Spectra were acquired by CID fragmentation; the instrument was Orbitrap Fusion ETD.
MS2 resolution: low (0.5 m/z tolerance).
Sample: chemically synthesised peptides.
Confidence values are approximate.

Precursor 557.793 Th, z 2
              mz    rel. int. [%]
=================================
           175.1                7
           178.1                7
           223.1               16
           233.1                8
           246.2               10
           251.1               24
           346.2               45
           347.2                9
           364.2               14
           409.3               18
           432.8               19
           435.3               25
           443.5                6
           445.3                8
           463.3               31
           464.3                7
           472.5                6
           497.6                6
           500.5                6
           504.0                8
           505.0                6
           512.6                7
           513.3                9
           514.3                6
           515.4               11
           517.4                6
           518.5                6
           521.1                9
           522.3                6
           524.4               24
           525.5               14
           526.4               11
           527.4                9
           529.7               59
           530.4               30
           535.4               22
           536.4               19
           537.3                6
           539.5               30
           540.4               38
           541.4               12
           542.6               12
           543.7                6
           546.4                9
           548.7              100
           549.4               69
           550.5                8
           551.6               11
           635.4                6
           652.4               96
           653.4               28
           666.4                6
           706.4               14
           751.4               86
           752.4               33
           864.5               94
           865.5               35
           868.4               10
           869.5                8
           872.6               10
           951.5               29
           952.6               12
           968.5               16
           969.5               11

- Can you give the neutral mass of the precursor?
  Result 1113.571 Da; calc: (m/z − 1.00728) × 2.

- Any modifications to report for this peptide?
  No modifications to list.

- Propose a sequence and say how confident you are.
  1. YSLVQDYVK, probability 0.99

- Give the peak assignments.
  223.1 a2 | 233.1 b2-18 | 246.2 y2 | 251.1 b2 | 346.2 b3-18 | 364.2 b3 | 409.3 y3 | 432.8 y7^2+ | 435.3 a4 | 445.3 b4-18 | 463.3 b4 | 464.3 b4 isotope | 524.4 y4 | 548.7 precursor-18^2+ | 635.4 y5-17 | 652.4 y5 | 653.4 y5 isotope | 706.4 b6 | 751.4 y6 | 752.4 y6 isotope | 864.5 y7 | 865.5 y7 isotope | 951.5 y8 | 952.6 y8 isotope | 968.5 b8 | 969.5 b8 isotope

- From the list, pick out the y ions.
  y2, y3, y4, y5, y6, y7 and y8.